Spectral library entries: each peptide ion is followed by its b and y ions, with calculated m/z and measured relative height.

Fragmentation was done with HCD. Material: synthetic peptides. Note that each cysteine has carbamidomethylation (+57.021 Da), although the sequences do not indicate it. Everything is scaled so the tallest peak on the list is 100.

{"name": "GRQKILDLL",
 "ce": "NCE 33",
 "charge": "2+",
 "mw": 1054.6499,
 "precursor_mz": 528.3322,
 "peakList": [[132.102, 24, "y1"], [214.130, 6, "b2"], [245.186, 29, "y2"], [292.187, 16, "b5++"], [348.729, 27, "b6++"], [360.213, 3, "y3"], [406.243, 100, "b7++"], [462.785, 57, "b8++"], [470.283, 26, "b4"], [583.367, 43, "b5"], [696.452, 58, "b6"], [811.478, 93, "b7"], [924.562, 14, "b8"]]}

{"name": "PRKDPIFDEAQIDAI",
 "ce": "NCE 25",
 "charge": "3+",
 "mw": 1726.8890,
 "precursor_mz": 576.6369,
 "peakList": [[132.102, 29, "y1"], [203.139, 19, "y2"], [318.166, 4, "y3"], [354.214, 2, "b6++"], [427.748, 2, "b7++"], [431.250, 1, "y4"], [497.283, 3, "b4"], [549.783, 5, "b9++"], [559.309, 2, "y5"], [585.301, 22, "b10++"], [649.330, 99, "b11++"], [705.872, 29, "b12++"], [707.420, 2, "b6"], [763.386, 100, "b13++"], [798.904, 76, "b14++"], [854.488, 2, "b7"], [969.515, 2, "b8"], [1169.595, 2, "b10"]]}

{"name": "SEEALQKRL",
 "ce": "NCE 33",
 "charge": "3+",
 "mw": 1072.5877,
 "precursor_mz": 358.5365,
 "peakList": [[132.102, 4, "y1"], [217.082, 18, "b2"], [272.682, 7, "y4++"], [288.203, 21, "y2"], [329.224, 18, "y5++"], [346.124, 5, "b3"], [364.742, 17, "y6++"], [416.298, 55, "y3"], [417.162, 1, "b4"], [429.264, 8, "y7++"], [493.785, 2, "y8++"], [544.357, 100, "y4"], [657.441, 46, "y5"], [728.478, 30, "y6"], [857.520, 4, "y7"]]}

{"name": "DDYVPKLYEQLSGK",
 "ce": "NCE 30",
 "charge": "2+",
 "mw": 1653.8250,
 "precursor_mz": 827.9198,
 "peakList": [[147.113, 5, "y1"], [204.134, 12, "y2"], [231.061, 10, "b2"], [291.166, 19, "y3"], [394.124, 98, "b3"], [404.250, 6, "y4"], [493.193, 12, "b4"], [532.309, 6, "y5"], [533.301, 7, "y9++"], [581.827, 88, "y10++"], [631.361, 16, "y11++"], [661.352, 7, "y6"], [712.893, 14, "y12++"], [770.406, 7, "y13++"], [824.415, 17, "y7"], [831.425, 4, "b7"], [937.499, 18, "y8"], [994.488, 2, "b8"], [1065.594, 7, "y9"], [1162.647, 100, "y10"], [1251.589, 2, "b10"], [1261.715, 3, "y11"]]}